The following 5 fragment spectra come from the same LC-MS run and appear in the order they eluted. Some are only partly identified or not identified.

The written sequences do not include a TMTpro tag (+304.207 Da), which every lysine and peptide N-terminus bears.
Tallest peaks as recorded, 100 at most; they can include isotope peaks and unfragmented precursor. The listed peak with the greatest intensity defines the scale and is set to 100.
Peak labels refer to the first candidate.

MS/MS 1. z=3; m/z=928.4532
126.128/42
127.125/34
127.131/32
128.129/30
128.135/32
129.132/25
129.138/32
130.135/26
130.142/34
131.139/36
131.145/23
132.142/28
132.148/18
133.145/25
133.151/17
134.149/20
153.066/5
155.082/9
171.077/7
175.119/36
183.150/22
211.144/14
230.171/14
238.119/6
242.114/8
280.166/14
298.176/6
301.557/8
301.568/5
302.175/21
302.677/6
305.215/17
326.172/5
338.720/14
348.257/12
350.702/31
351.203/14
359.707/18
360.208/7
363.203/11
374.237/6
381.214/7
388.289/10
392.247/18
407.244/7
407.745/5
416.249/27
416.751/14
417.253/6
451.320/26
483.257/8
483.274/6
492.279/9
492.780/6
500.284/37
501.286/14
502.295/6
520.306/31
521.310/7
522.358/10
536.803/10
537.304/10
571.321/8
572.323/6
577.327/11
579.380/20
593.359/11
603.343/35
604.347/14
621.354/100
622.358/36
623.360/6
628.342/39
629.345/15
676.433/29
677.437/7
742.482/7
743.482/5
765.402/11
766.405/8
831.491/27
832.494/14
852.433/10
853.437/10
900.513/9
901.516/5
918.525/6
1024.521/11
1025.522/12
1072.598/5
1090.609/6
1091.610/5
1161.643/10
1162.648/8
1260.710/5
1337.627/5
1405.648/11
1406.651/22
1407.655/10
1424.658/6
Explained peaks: 126.128 [reporter ion], 127.125 [reporter ion], 127.131 [reporter ion], 128.129 [reporter ion], 128.135 [reporter ion], 129.132 [reporter ion], 129.138 [reporter ion], 130.135 [reporter ion], 130.142 [reporter ion], 131.139 [reporter ion], 131.145 [reporter ion], 132.142 [reporter ion], 132.148 [reporter ion], 133.145 [reporter ion], 133.151 [reporter ion], 134.149 [reporter ion], 175.119 [y_1], 183.150 [internal PL-CO], 211.144 [internal PL], 280.166 [internal PLS-H2O], 298.176 [internal PLS], 305.215 [intact tag], 326.172 [internal PLD], 392.247 [b_1], 483.257 [y_4-NH3], 500.284 [y_4], 501.286 [y_4 isotope], 520.306 [b_2], 521.310 [b_2 isotope], 571.321 [y_5], 572.323 [y_5 isotope], 593.359 [a_3], 603.343 [b_3-H2O], 604.347 [b_3-H2O isotope], 621.354 [b_3], 622.358 [b_3 isotope], 623.360 [b_3 2nd isotope], 628.342 [y_6], 629.345 [y_6 isotope], 765.402 [y_7], 766.405 [y_7 isotope], 831.491 [b_5], 832.494 [b_5 isotope], 852.433 [y_8], 853.437 [y_8 isotope], 900.513 [b_6-H2O], 901.516 [b_6-H2O isotope], 918.525 [b_6], 1024.521 [y_10], 1025.522 [y_10 isotope], 1072.598 [b_8-H2O], 1090.609 [b_8], 1091.610 [b_8 isotope], 1161.643 [b_9], 1162.648 [b_9 isotope], 1260.710 [b_10]
Putative peptide: SQTPLSTAAVSS(ph)QDTASHGAPLDR as its M+2 isotope (50%); else SQTPLSTAAVS(ph)SQDTASHGAPLDR as its M+2 isotope (50%)
Same sequence; the site is what is uncertain.
Neutral mass: 2782.338 Da (M+2 peak)

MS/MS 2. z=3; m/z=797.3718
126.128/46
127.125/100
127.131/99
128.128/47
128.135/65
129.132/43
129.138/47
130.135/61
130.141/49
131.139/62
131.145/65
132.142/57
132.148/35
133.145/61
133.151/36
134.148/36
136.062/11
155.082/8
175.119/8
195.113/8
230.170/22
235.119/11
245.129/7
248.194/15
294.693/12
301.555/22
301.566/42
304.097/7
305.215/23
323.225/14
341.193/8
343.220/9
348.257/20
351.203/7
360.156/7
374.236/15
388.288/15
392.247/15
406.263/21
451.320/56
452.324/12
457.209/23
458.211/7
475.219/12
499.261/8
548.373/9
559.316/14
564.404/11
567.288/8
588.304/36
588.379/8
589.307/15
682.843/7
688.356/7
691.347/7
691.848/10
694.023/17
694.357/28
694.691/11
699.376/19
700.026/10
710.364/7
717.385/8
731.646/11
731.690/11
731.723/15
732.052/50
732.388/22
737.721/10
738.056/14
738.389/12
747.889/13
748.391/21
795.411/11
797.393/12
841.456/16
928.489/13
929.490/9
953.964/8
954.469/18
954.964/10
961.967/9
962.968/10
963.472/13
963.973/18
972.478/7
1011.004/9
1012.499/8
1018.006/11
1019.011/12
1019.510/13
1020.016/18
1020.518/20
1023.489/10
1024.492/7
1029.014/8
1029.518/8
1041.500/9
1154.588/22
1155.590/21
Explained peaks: 126.128 [reporter ion], 127.125 [reporter ion], 127.131 [reporter ion], 128.128 [reporter ion], 128.135 [reporter ion], 129.132 [reporter ion], 129.138 [reporter ion], 130.135 [reporter ion], 130.141 [reporter ion], 131.139 [reporter ion], 131.145 [reporter ion], 132.142 [reporter ion], 132.148 [reporter ion], 133.145 [reporter ion], 133.151 [reporter ion], 134.148 [reporter ion], 305.215 [intact tag], 392.247 [b_1], 559.316 [b_3-H2O], 588.304 [y_5], 589.307 [y_5 isotope], 717.385 [b_5-H3PO4], 841.456 [y_7], 928.489 [y_8], 929.490 [y_8 isotope], 1154.588 [y_10], 1155.590 [y_10 isotope]
Putative peptide: SGQAS(ph)PS(ph)RPESPRPPFDL as its M+1 isotope (40%); else S(ph)GQAS(ph)PSRPESPRPPFDL as its M+1 isotope (30%); else S(ph)GQASPS(ph)RPESPRPPFDL as its M+1 isotope (5%)
Same sequence; the site is what is uncertain.
Neutral mass: 2389.094 Da (M+1 peak)

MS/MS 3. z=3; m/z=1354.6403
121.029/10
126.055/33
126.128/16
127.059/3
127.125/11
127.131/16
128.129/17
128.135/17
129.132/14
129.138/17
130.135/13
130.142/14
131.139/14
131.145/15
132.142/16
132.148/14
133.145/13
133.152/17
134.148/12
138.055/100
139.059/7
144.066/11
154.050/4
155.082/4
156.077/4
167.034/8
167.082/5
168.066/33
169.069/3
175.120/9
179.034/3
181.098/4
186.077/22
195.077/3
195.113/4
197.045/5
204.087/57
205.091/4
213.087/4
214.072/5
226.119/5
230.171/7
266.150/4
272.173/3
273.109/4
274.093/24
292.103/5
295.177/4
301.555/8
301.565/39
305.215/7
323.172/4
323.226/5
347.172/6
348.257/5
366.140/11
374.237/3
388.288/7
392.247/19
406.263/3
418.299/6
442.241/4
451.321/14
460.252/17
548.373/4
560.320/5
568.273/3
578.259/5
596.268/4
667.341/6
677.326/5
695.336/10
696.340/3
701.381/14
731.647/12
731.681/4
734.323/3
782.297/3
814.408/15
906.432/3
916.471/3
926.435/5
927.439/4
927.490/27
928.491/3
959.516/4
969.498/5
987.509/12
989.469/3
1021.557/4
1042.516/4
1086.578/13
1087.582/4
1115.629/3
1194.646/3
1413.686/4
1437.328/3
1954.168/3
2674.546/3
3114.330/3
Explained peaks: 126.128 [reporter ion], 127.125 [reporter ion], 127.131 [reporter ion], 128.129 [reporter ion], 128.135 [reporter ion], 129.132 [reporter ion], 129.138 [reporter ion], 130.135 [reporter ion], 130.142 [reporter ion], 131.139 [reporter ion], 131.145 [reporter ion], 132.142 [reporter ion], 132.148 [reporter ion], 133.145 [reporter ion], 133.152 [reporter ion], 134.148 [reporter ion], 175.120 [y_1], 305.215 [intact tag], 392.247 [b_1], 442.241 [y_4-H2O], 460.252 [y_4], 701.381 [b_4], 814.408 [y_7], 916.471 [b_6], 927.490 [y_8], 928.491 [y_8 isotope], 959.516 [a_7], 969.498 [b_7-H2O], 987.509 [b_7], 1021.557 [y_15++], 1042.516 [y_9], 1086.578 [b_8], 1087.582 [b_8 isotope], 1413.686 [y_12]
Putative peptide: SPPDQSAVPNT(ph)PPS(ph)T(ph)PVKLEEDLPQEPTSR (85%)
Matched intensity: 40%
Neutral mass: 4060.899 Da

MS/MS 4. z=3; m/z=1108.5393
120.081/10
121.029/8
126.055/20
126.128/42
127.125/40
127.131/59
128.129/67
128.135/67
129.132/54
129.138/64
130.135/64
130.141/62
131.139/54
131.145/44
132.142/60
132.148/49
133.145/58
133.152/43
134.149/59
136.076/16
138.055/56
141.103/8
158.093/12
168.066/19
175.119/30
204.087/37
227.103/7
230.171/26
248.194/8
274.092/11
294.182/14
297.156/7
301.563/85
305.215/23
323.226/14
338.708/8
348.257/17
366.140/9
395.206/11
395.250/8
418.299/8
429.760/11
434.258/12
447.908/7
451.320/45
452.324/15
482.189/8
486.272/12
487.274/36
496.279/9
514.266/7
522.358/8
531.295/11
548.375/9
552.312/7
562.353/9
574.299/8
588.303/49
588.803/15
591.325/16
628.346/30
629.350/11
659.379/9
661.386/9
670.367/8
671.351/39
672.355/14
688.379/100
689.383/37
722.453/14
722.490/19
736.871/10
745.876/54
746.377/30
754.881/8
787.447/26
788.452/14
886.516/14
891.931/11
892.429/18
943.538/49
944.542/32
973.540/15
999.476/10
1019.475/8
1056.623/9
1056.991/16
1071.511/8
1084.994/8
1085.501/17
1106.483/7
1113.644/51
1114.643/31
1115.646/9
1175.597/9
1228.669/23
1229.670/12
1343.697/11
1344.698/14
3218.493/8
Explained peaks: 126.128 [reporter ion], 127.125 [reporter ion], 127.131 [reporter ion], 128.129 [reporter ion], 128.135 [reporter ion], 129.132 [reporter ion], 129.138 [reporter ion], 130.135 [reporter ion], 130.141 [reporter ion], 131.139 [reporter ion], 131.145 [reporter ion], 132.142 [reporter ion], 132.148 [reporter ion], 133.145 [reporter ion], 133.152 [reporter ion], 134.149 [reporter ion], 136.076 [Y immonium], 158.093 [y_1-NH3], 175.119 [y_1], 294.182 [internal VPP], 305.215 [intact tag], 338.708 [b_3++], 395.206 [y_3], 395.250 [b_4++], 429.760 [b_5-H3PO4++], 487.274 [b_6-H3PO4++], 514.266 [internal PPVGY], 574.299 [y_5-NH3], 588.303 [b_8-H3PO4++], 588.803 [b_8-H3PO4++ isotope], 591.325 [y_5], 659.379 [b_3-NH3], 671.351 [y_6-NH3], 672.355 [y_6-NH3 isotope], 688.379 [y_6], 689.383 [y_6 isotope], 745.876 [b_11-H3PO4++], 746.377 [b_11-H3PO4++ isotope], 787.447 [y_7], 788.452 [y_7 isotope], 886.516 [y_8], 891.931 [b_13-H3PO4++], 892.429 [b_13-H3PO4++ isotope], 943.538 [y_9], 944.542 [y_9 isotope], 973.540 [b_6-H3PO4], 1056.623 [y_10], 1071.511 [b_6], 1084.994 [b_17-H3PO4++], 1085.501 [b_17-H3PO4++ isotope], 1113.644 [y_11], 1114.643 [y_11 isotope], 1115.646 [y_11 2nd isotope], 1175.597 [b_8-H3PO4], 1228.669 [y_12], 1229.670 [y_12 isotope], 1343.697 [y_13], 1344.698 [y_13 isotope]
Putative peptide: SQRIS(ph)DSDISDYEVDDGIGVVPPVGYR as its M+1 isotope (98%)
Matched intensity: 73%
Neutral mass: 3322.596 Da (M+1 peak)

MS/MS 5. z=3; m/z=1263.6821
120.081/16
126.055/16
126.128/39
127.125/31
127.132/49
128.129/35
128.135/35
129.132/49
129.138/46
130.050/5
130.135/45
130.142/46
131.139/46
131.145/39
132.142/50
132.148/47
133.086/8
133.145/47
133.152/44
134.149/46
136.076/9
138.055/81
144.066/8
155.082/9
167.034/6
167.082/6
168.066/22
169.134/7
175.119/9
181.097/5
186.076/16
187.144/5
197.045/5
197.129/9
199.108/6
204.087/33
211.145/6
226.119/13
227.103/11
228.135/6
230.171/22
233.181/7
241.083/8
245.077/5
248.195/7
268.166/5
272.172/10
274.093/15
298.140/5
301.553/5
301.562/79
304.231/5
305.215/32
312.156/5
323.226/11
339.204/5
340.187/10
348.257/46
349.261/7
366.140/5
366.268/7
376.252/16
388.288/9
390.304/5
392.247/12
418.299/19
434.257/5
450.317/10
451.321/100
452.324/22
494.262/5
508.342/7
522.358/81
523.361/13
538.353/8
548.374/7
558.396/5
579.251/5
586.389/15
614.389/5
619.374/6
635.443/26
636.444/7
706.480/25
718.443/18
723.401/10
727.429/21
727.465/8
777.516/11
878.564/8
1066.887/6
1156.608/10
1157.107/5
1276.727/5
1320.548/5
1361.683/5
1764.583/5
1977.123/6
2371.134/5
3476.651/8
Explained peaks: 126.128 [reporter ion], 127.125 [reporter ion], 127.132 [reporter ion], 128.129 [reporter ion], 128.135 [reporter ion], 129.132 [reporter ion], 129.138 [reporter ion], 130.135 [reporter ion], 130.142 [reporter ion], 131.139 [reporter ion], 131.145 [reporter ion], 132.142 [reporter ion], 132.148 [reporter ion], 133.145 [reporter ion], 133.152 [reporter ion], 134.149 [reporter ion], 305.215 [intact tag], 339.204 [internal PQL], 390.304 [a_1], 418.299 [b_1], 451.321 [y_1], 452.324 [y_1 isotope], 522.358 [y_2], 523.361 [y_2 isotope], 619.374 [b_3], 635.443 [y_3], 636.444 [y_3 isotope], 706.480 [y_4], 718.443 [b_4], 777.516 [y_5], 878.564 [y_6]
Putative peptide: LSNVS(ph)SSGSINLLESPQLATLAEDVTAALAK as its M+1 isotope (30%); else LSNVSS(ph)SGSINLLESPQLATLAEDVTAALAK as its M+1 isotope (25%); else LSNVSSS(ph)GSINLLESPQLATLAEDVTAALAK as its M+1 isotope (20%); else LSNVSSSGS(ph)INLLESPQLATLAEDVTAALAK as its M+1 isotope (10%)
Same sequence; the site is what is uncertain.
Neutral mass: 3788.024 Da (M+1 peak)

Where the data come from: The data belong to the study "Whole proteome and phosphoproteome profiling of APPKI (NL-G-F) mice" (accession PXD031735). Sample organism: Mus musculus. Brain proteome and phosphoproteome of APP knock-in (NL-G-F) mice were profiled with TMT labelling and compared with wild type controls to understand molecular changes in amyloid pathology. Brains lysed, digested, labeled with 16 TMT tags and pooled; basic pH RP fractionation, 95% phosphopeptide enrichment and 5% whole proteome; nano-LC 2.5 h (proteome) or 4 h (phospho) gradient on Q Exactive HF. The sample was digested using trypsin. The spectra come from Q Exactive HF, and fragmentation was by HCD.